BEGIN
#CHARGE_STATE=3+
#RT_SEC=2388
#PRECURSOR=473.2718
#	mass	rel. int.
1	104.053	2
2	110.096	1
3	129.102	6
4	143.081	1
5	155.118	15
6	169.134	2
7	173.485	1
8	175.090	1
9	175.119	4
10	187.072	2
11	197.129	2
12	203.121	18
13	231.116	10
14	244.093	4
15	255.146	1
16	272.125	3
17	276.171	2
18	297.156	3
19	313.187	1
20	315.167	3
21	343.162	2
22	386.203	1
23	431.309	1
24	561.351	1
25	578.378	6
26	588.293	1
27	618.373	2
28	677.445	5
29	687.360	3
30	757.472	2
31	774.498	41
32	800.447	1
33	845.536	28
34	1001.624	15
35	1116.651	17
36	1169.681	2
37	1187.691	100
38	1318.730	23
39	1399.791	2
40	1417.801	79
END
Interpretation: VMADGVAPVFKKR
Match confidence: 0.99
Elemental formula: C64H108N18O16S
Theoretical neutral mass: 1416.7911 Da
Error: +1.7 ppm
Matched intensity: 89%
Backbone bonds with an ion: 10 of 12
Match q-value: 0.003
Neutral mass: 1416.794 Da
Stretches of unproven order: G5-V6
Identified fragments: y11 = 1187.69, p = 1417.80, y6 = 774.50, y7 = 845.54, y12 = 1318.73, a2 = 203.12, y10 = 1116.65, y9 = 1001.62, b2 = 231.12, y4 = 578.38, y5 = 677.45, y1 = 175.12, int. ADG = 244.09, int. DGV = 272.13, imm M = 104.05, y11-H2O = 1169.68, int. PV = 197.13, int. PV-CO = 169.13, int. ADGV = 343.16, y6-NH3 = 757.47, int. AD = 187.07, int. FK = 276.17, y3 = 431.31, y4-NH3 = 561.35

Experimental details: Origin (species): Homo sapiens. The peptides were measured without protease digestion. Data acquired on Orbitrap Fusion.